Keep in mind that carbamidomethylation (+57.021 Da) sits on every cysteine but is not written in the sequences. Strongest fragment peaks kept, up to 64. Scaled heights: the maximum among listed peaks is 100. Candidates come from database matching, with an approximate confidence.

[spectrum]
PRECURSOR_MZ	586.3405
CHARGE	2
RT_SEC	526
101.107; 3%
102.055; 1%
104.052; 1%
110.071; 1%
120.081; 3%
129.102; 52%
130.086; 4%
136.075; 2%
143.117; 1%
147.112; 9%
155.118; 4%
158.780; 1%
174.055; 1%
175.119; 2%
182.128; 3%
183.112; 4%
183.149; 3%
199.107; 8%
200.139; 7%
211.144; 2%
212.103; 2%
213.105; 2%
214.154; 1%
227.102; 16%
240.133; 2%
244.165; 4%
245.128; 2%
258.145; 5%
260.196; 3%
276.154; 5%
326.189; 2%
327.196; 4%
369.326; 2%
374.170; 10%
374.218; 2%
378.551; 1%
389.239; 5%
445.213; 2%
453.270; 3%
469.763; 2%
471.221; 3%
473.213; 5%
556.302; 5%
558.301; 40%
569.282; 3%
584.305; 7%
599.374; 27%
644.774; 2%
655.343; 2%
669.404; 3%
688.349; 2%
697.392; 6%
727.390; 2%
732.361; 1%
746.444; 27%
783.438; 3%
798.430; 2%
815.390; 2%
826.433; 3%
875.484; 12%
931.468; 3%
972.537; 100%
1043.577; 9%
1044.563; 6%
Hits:
1) KAPEFPILEK (confident)
Mods: none
Theoretical neutral mass: 1170.6649 Da
Backbone bonds with an ion: 8 of 9
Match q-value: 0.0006
Marked peaks: 972.537 y8; 129.102 y1-H2O; 599.374 y5; 746.444 y6; 227.102 internal PE; 875.484 y7; 374.170 internal PEF; 147.112 y1; 1043.577 y9; 199.107 internal PE-CO; 200.139 b2; 584.305 internal PEFPI; 697.392 internal PEFPIL; 389.239 y3; 276.154 y2; 258.145 y2-H2O; 130.086 y1-NH3; 183.112 b2-NH3; 471.221 internal PEFP; 783.438 b7; 183.149 internal PI-CO; 182.128 b2-H2O; 453.270 internal PILE; 101.107 a1; 120.081 imm. F; 211.144 internal PI; 245.128 internal FP; 102.055 imm. E

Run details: Proteins were cut into peptides with trypsin. The experiment used Orbitrap Fusion Lumos as its mass spectrometer.